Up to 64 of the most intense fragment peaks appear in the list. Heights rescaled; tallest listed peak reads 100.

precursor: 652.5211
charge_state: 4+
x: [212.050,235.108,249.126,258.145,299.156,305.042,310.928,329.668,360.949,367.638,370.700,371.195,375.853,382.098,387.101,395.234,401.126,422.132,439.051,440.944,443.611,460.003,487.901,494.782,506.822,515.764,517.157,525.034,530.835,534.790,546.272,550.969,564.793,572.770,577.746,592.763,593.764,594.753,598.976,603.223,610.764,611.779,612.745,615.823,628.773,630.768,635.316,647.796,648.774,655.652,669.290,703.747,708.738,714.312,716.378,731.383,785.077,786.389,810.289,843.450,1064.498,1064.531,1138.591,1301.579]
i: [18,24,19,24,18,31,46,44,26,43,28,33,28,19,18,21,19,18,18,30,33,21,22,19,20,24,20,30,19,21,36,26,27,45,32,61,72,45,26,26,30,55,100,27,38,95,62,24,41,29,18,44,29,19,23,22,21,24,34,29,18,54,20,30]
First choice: SDENGDDNDSKNDETEAGPQLGGDK
Confidence: 0.60
Measured neutral mass: 2606.055 Da
Marked peaks: [(703.747, "b13++"), (592.763, "y12-NH3++"), (810.289, "b15-NH3++")]

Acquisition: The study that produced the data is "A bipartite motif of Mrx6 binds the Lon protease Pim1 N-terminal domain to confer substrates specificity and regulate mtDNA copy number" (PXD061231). Sample source (organism): Saccharomyces cerevisiae. The sample: material: mitochondria. Digest: trypsin. Source instrument: impact II. Fragment peaks have been charge-reduced to 1+ wherever their charge could be determined.